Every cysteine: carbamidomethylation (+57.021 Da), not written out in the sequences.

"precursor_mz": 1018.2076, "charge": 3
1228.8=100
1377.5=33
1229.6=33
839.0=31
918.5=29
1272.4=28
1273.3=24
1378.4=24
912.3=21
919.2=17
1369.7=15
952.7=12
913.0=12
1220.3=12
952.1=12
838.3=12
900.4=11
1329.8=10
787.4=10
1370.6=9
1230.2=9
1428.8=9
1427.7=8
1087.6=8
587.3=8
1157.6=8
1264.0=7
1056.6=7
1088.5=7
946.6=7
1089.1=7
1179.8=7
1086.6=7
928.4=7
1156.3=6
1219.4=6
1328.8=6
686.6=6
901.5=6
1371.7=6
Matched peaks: 587.3 = y4, 787.4 = y6, 900.4 = y7, 1056.6 = y9, 1157.6 = y10, 1228.8 = y22^2+, 1272.4 = y23^2+, 1328.8 = y24^2+, 1377.5 = y25^2+, 918.5 = y25^3+, 1427.7 = y26^2+, 1369.7 = y12 or b13, 901.5 = y7 isotope
Likeliest peptide: VVTPLSPPTNLHLEANPDTGVLTVSWER(+10)
Posterior probability: 99%
Modifications: a heavy SILAC label on R28; Calculated monoisotopic mass: 3051.5905 Da; Explained intensity: 45%; Backbone bonds with an ion: 10 of 27; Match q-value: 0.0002; Species: Homo sapiens; Order taken from the database: P7-D18, G20-V21, T23-V24, S25-R28

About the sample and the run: The origin of the sample is Homo sapiens. The sample: strain: RPE-1; material: cell lysate; extract: GFP nanotrap immunoprecipitation; silac channels: GFP (light), GFP-SNX3 (medium), GFP-SNX12 (heavy). The sample was digested using trypsin. Mass spectrometer LTQ Orbitrap Velos, fragmentation CID. Fragment masses are of low resolution, good to about 0.5 m/z.